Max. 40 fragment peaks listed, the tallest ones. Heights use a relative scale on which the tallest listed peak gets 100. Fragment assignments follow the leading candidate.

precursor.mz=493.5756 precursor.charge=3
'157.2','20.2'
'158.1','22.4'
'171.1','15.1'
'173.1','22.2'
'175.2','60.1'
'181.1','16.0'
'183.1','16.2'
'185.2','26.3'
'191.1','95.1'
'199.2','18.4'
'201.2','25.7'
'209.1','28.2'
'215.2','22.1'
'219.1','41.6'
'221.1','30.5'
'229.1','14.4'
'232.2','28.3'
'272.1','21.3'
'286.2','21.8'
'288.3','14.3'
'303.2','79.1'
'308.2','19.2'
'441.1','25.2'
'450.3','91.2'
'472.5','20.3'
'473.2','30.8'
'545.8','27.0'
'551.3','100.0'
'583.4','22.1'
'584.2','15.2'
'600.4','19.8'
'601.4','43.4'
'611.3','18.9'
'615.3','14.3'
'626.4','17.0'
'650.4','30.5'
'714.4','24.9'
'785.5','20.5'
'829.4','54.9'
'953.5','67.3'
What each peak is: 551.3 y5, 191.1 a2, 450.3 y4, 303.2 y3, 953.5 y9, 175.2 y1, 829.4 b8, 219.1 b2, 650.4 y6, 232.2 y2, 545.8 y10^2+, 201.2 b2-H2O, 714.4 b7, 158.1 y1-NH3, 583.4 b6, 215.2 y2-NH3, 286.2 y3-NH3, 157.2 y1-H2O, 615.3 b12-H2O^2+
Candidates, best first:
#1 AFVAHGMDVTFAGR (confidence 99%)
PTMs: none; Formula: C66H99N19O18S; Calculated mass: 1477.7136 Da; Precursor error: -5.8 ppm; Intensity explained: 65%; Cleavages seen: 11 of 13; From protein: ATP-grasp domain-containing protein (AB1Y20_018302, A0AB34JRC0); Organism: Prymnesium parvum; Order not fixed by the main ion series: A1-F2, V3-A4

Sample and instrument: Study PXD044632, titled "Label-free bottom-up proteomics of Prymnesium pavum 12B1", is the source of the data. The sample originates from Prymnesium parvum. The digest was prepared with trypsin. Recorded with HCD fragmentation (instrument: Orbitrap Fusion). Low-resolution MS/MS; allow 0.5 m/z on fragment masses.